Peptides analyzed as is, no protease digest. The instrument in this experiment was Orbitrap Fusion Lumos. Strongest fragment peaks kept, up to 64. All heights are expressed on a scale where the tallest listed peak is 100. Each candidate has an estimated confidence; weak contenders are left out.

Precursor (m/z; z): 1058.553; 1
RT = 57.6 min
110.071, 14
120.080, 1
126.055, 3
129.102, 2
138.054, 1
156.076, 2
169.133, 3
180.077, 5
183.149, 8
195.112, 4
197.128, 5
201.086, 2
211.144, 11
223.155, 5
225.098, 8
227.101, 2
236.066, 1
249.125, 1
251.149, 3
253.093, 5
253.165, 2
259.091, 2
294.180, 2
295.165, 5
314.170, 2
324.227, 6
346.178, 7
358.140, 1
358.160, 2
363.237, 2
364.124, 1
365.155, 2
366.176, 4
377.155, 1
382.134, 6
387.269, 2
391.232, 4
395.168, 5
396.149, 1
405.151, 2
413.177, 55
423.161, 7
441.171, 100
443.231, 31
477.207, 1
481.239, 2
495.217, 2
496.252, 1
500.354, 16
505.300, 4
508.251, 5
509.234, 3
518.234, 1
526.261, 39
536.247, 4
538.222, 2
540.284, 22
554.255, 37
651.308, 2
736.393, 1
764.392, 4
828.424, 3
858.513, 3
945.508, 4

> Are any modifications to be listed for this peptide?
None to report.

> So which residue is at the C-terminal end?
Y = tyrosine.

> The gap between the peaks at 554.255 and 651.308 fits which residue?
The distance between the peaks is 97.053, which fits the residue mass of proline (P), 97.053.

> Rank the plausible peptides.
STDHIPILY
P(correct): 0.95
Other candidates: nothing close

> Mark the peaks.
imm. H	110.071
y2	295.165
int. IPI	324.227
int. DHI	366.176
a4	413.177
b4-H2O	423.161
b4	441.171
y4	505.300
a5	526.261
b5-H2O	536.247
b5	554.255
b6	651.308
a7	736.393
b7	764.392

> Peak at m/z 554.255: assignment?
The signal at m/z 554.255 is annotated b5: the first 5 residues (STDHI), charge 1+.

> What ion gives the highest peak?
The ion b4 gives the peak at m/z 441.171; it corresponds to the first 4 residues (STDH), charge 1+.

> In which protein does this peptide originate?
Glutamine--fructose-6-phosphate aminotransferase [isomerizing] 1 (GFPT1, Q06210), residues 218 to 226.

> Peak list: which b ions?
b4, b5, b6 and b7.